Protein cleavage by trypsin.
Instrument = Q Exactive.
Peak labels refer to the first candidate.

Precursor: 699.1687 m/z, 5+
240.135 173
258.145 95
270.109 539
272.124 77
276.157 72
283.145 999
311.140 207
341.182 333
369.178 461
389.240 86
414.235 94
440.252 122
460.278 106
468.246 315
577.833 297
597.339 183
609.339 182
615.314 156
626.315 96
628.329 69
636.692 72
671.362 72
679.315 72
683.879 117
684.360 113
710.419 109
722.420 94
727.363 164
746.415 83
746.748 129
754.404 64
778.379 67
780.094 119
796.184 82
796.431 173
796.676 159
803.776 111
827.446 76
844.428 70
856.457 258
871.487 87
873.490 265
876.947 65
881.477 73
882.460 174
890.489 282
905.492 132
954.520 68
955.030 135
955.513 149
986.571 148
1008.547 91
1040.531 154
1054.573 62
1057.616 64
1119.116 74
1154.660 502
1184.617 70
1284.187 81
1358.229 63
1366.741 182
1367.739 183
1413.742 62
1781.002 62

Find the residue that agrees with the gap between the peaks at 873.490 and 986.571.
Subtraction gives 113.081, which matches the residue mass of leucine or isoleucine (L/I) (113.084).

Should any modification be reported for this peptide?
No, there is none to report.

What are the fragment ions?
276.157  y2 +EK
389.240  y3 +L
460.278  y4 +A
597.339  y5 +H
710.419  y6 +L
873.490  y7 +Y
986.571  y8 +I
1057.616  y9 +A
1154.660  y10 +P
577.833  y10 2+
1366.741  y12 +PD
683.879  y12 2+
890.489  y16 2+
636.692  y17 3+ +K
1119.116  y20 2+ +SLE
746.415  y20 3+
780.094  y21 3+ +T
803.776  y22 3+ +A
827.446  y23 3+ +A
1284.187  y24 2+ +S
856.457  y24 3+
905.492  y25 3+ +F
311.140  b2 +YF
679.315  b6
778.379  b7 +V
258.145  y2-H2O
881.477  y16-H2O 2+
283.145  a2
270.109  int. PGD
272.124  int. GDV
341.182  int. KPD
369.178  int. PGDV
414.235  int. KPTS
468.246  int. PGDVV
615.314  int. PGDVVF
626.315  int. PTSKPD
746.748  y20 3+ M+1
1367.739  y12 M+1

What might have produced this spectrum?
#1 YFPGDVVFSAATSLEKPTSKPDPAIYLHALEK (confidence 99%)

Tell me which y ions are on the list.
y2, y3, y4, y5, y6, y7, y8, y9, y10, y12, y16, y17, y20, y21, y22, y23, y24 and y25.